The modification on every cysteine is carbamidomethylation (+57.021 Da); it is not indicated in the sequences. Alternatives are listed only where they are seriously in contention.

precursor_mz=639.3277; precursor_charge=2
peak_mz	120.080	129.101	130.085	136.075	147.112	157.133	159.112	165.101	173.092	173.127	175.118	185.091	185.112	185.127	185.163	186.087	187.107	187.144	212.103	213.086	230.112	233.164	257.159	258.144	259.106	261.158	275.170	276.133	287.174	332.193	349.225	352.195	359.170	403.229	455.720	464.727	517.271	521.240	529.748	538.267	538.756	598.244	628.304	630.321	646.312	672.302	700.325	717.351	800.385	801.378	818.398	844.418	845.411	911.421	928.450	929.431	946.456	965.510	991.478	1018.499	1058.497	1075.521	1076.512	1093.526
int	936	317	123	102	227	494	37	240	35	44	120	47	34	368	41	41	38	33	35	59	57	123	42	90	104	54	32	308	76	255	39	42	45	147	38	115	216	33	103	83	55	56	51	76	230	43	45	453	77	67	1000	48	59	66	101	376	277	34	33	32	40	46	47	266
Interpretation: ALFQTAENAGQK
ID confidence: 99%
Mods: none
Chemical formula: C55H88N16O19
Calculated monoisotopic mass: 1276.6412 Da
Explained intensity: 81%
Fragment annotation: {"147.112": "y1", "275.170": "y2", "403.229": "y4", "517.271": "y5", "646.312": "y6", "717.351": "y7", "818.398": "y8", "1093.526": "y10", "185.127": "b2", "332.193": "b3", "946.456": "b9", "129.101": "y1-H2O", "130.085": "y1-NH3", "257.159": "y2-H2O", "258.144": "y2-NH3", "628.304": "y6-H2O", "700.325": "y7-NH3", "800.385": "y8-H2O", "801.378": "y8-NH3", "464.727": "y9-H2O++", "1075.521": "y10-H2O", "538.267": "y10-H2O++", "538.756": "y10-NH3++", "928.450": "b9-H2O", "929.431": "b9-NH3", "157.133": "a2", "630.321": "p-H2O++", "173.092": "int. TA", "186.087": "int. NA", "212.103": "int. QT-H2O", "230.112": "int. QT", "233.164": "int. LF-CO", "261.158": "int. LF", "276.133": "int. FQ", "120.080": "imm F"}

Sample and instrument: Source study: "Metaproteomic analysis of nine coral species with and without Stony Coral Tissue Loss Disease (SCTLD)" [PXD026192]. Sample details: organism: Dichocoenia stokesii; material: coral nubbin (tissue with skeleton). Digestion was done with trypsin. Instrument used: Orbitrap Fusion Lumos.